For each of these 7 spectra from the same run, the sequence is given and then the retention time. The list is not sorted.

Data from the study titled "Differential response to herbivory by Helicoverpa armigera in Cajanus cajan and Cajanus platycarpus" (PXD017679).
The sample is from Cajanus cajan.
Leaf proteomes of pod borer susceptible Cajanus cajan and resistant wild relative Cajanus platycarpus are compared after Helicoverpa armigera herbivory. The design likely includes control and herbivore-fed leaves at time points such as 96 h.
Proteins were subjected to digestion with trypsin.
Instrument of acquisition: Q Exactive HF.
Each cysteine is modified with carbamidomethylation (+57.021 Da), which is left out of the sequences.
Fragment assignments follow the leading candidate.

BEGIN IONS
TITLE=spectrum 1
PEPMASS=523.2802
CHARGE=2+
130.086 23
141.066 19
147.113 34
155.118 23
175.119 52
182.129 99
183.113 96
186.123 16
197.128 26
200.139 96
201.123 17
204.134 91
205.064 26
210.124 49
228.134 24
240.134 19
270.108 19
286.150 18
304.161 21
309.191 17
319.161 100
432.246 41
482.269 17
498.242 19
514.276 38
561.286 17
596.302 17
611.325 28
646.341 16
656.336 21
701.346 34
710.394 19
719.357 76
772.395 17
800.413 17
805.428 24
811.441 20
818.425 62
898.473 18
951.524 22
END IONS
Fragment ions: 319.161 y3+, 200.139 a2+, 204.134 y2+, 719.357 y7+, 818.425 y8+, 210.124 b2-H2O+, 432.246 y4+, 514.276 parent-H2O++, 147.113 y1+, 701.346 y7-H2O+, 228.134 b2+, 130.086 y1-NH3+, 596.302 b6-H2O+, 561.286 y5+, 309.191 b3-H2O+, 800.413 y8-H2O+, 186.123 y2-H2O+
Call: QVVGTELDGK
Assignment confidence: 0.99
Could also be: none
Retention time: 36.3 min

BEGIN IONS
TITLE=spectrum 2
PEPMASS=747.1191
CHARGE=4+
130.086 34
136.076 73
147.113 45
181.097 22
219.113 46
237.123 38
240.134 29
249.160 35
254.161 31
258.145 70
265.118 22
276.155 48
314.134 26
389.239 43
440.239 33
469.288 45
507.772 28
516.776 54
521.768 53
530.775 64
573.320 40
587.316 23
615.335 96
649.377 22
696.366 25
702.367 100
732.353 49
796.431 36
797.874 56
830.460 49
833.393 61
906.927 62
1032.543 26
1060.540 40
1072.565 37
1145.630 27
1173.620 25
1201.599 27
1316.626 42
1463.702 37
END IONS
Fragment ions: 702.367 y6+, 615.335 y5+, 136.076 Y immonium, 258.145 y2-H2O+, 530.775 b9++, 906.927 y15++, 833.393 y14++, 797.874 y13++, 521.768 b9-H2O++, 830.460 y7+, 732.353 y12++, 276.155 y2+, 219.113 int FA, 469.288 b4+, 147.113 y1+, 389.239 y3+, 1316.626 y11+, 1060.540 b9+, 237.123 int TY-CO, 1072.565 y9+, 1463.702 y12+, 796.431 b7+, 130.086 y1-NH3+, 440.239 b8-H2O++, 254.161 b2+, 1201.599 y10+, 1145.630 a10+, 314.134 int SPE, 1032.543 a9+, 1173.620 b10+, 696.366 b12++, 587.316 b10++, 649.377 b6-H2O+, 265.118 int TY
Call: RPSKPTETYIFAMFDENQKSPEIEK
Assignment confidence: 0.99
Could also be: none
Retention time: 78.1 min

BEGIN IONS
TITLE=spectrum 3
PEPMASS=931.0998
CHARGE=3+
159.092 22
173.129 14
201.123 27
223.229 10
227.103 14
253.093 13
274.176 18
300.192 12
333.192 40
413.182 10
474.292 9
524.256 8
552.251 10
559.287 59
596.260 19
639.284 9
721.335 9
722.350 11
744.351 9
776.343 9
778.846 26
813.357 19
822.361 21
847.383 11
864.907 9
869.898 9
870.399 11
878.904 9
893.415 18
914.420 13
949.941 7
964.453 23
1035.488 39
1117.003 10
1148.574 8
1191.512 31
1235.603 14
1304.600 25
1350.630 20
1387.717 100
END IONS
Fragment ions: 559.287 y4+, 333.192 y2+, 1035.488 y9+, 1191.512 b12+, 201.123 int SI, 778.846 b15++, 1304.600 b13+, 964.453 y8+, 159.092 W immonium, 822.361 b16++, 1350.630 y12+, 596.260 b12++, 813.357 b16-H2O++, 893.415 y7+, 173.129 int SI-CO, 227.103 int PE, 1235.603 y11+, 253.093 int HD, 914.420 b18++, 870.399 b17-H2O++ isotope, 722.350 y5+, 847.383 b9+, 413.182 int PEW, 1117.003 b22++, 552.251 b6+, 878.904 b17++, 776.343 b8+, 869.898 b17-H2O++, 639.284 b7+, 744.351 y13++, 721.335 b14++, 1148.574 y10+, 524.256 a6+, 949.941 b19++
Call: VGGSNHSHATQDLHDSIAAGNYPEWK
Assignment confidence: 0.99
Could also be: none
Retention time: 53.1 min

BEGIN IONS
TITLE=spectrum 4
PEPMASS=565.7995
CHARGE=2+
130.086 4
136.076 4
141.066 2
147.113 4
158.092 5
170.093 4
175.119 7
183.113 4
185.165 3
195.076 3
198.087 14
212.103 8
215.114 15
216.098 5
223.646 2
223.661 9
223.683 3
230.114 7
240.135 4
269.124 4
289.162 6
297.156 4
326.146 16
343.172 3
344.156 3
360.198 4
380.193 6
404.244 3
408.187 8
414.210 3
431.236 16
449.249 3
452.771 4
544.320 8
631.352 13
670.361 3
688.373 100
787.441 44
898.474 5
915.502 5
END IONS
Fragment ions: 688.373 y8+, 787.441 y9+, 431.236 y5+, 326.146 b4-H2O+, 215.114 y2-NH3+, 198.087 b3-H2O+, 631.352 y7+, 544.320 y6+, 212.103 int TQ-H2O, 175.119 y1+, 230.114 int TQ, 289.162 y3+, 915.502 y10+, 158.092 y1-NH3+, 216.098 b3+, 898.474 y10-NH3+, 360.198 y4+, 343.172 y4-NH3+, 414.210 y5-NH3+, 670.361 y8-H2O+, 449.249 y10-H2O++, 344.156 b4+
Call: GGTQVGSIAAGGR
Assignment confidence: 0.99
Could also be: none
Retention time: 34.6 min

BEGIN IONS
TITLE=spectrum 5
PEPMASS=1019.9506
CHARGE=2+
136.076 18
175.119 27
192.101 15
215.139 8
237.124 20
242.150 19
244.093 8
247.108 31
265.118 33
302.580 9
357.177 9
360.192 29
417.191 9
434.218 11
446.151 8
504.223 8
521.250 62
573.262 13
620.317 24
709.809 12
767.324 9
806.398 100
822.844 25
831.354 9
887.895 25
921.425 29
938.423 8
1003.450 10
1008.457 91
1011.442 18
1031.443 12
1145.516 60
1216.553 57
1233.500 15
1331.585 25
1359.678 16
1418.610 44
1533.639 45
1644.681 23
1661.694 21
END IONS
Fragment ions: 806.398 y6+, 1008.457 y8+, 521.250 y4+, 1145.516 y9+, 1216.553 y10+, 1533.639 y13+, 1418.610 y12+, 265.118 b2+, 247.108 b2-H2O+, 360.192 b3-H2O+, 921.425 y7+, 175.119 y1+, 822.844 y14-NH3++, 1331.585 y11+, 887.895 y15++, 620.317 y5+, 1644.681 y14-NH3+, 1661.694 y14+, 237.124 a2+, 242.150 int IQ, 136.076 Y immonium, 1011.442 parent-NH3++, 1233.500 b11+, 573.262 y9++, 709.809 y12++, 1031.443 b9+, 434.218 y3+, 1003.450 a9+, 831.354 y14++, 357.177 int IQD, 767.324 y13++, 417.191 y3-NH3+, 244.093 int QD, 938.423 y16++, 215.139 int TI, 504.223 y4-NH3+, 446.151 int QDSD
Call: YTIQDSDAHSDWVSCVR
Assignment confidence: 0.99
Could also be: none
Retention time: 60.9 min

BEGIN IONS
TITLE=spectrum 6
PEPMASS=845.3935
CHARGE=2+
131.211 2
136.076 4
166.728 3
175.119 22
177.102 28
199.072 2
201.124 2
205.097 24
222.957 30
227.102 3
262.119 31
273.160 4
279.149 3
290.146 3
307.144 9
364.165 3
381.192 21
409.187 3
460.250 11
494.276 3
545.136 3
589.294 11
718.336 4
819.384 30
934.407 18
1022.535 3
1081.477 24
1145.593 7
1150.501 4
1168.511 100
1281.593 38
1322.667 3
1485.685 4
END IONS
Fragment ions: 1168.511 y10+, 1281.593 y11+, 262.119 b3+, 819.384 y7+, 177.102 a2+, 205.097 b2+, 1081.477 y9+, 175.119 y1+, 381.192 a4+, 934.407 y8+, 589.294 y5+, 460.250 y4+, 1485.685 y13+, 1150.501 y10-H2O+, 718.336 y6+, 290.146 y2+, 409.187 b4+, 201.124 int IS
Call: GFGFISFDTEEAVDR
Assignment confidence: 0.99
Could also be: none
Retention time: 94.4 min

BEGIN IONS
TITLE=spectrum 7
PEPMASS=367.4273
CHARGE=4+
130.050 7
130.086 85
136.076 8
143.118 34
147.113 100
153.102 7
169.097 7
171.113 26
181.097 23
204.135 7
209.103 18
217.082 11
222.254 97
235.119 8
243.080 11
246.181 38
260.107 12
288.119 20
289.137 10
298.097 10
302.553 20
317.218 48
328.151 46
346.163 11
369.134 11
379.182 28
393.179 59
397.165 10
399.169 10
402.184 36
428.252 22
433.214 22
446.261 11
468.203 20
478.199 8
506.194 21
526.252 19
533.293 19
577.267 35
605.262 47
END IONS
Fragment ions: 147.113 y1+, 130.086 y1-NH3+, 393.179 b7-H2O++, 317.218 y3+, 605.262 b5+, 246.181 y2+, 402.184 b7++, 577.267 a5+, 143.118 int AV-CO, 171.113 int AV, 428.252 y4-H2O+, 506.194 int CHAH, 468.203 b4+, 288.119 int SEA, 533.293 y5+, 209.103 int HA, 260.107 b2+, 446.261 y4+, 217.082 int SE, 369.134 int CHA, 346.163 int HAH, 298.097 int CH, 397.165 b3+, 235.119 int HP
Call: VCHAHPTMSEAVK
Assignment confidence: 0.99
Could also be: none
Retention time: 25.5 min